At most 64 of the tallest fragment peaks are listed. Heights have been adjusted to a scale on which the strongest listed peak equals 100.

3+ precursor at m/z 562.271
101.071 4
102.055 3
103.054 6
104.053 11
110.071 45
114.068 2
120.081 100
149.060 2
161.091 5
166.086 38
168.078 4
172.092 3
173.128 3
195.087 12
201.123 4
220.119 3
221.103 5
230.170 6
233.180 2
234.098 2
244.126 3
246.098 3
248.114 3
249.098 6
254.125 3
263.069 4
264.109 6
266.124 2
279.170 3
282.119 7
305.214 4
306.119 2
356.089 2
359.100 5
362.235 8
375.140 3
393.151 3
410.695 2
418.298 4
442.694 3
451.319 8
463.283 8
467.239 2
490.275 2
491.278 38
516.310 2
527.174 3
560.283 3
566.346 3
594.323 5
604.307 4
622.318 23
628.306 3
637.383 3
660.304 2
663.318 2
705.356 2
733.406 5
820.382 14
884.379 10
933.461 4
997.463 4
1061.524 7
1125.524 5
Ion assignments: {"101.071": "Q immonium", "102.055": "E immonium", "104.053": "M immonium", "110.071": "H immonium", "120.081": "F immonium", "166.086": "y1", "173.128": "internal SL-28", "195.087": "internal HG", "201.123": "internal SL", "263.069": "internal M[Oxidation]D", "264.109": "internal HGS-18", "266.124": "internal QH", "279.170": "y2", "282.119": "internal HGS", "305.214": "intact tag", "362.235": "b1", "463.283": "a2", "491.278": "b2", "560.283": "y5", "594.323": "a3", "604.307": "b3-18", "622.318": "b3", "660.304": "b9^2", "705.356": "b4-64", "820.382": "b5-64", "884.379": "b5", "933.461": "b6-64", "997.463": "b6", "1061.524": "b7-64", "1125.524": "b7"}
Interpretation: [TMTpro]-GEMM[Oxidation]DLQHGSLF - 0.99
Modified residues: a TMTpro tag on the N-terminus and oxidation on M4; Calculated monoisotopic mass: 1683.7921 Da; Backbone bonds with an ion: 9 of 11; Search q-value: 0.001; Precursor neutral mass: 1683.791 Da; Peptide ends: one end was not made by the enzyme; Stretches of unproven order: M4-D5, H8-G9

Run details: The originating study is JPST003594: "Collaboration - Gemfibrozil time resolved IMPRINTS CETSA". Sample origin: Homo sapiens. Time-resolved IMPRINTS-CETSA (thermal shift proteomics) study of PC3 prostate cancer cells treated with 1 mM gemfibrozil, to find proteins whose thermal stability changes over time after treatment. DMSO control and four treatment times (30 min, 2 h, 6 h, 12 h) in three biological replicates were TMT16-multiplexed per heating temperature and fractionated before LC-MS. Conditions of this sample: strain: PC3; fraction: 8. The proteins underwent trypsin digestion. Run on Q Exactive, fragmented with HCD.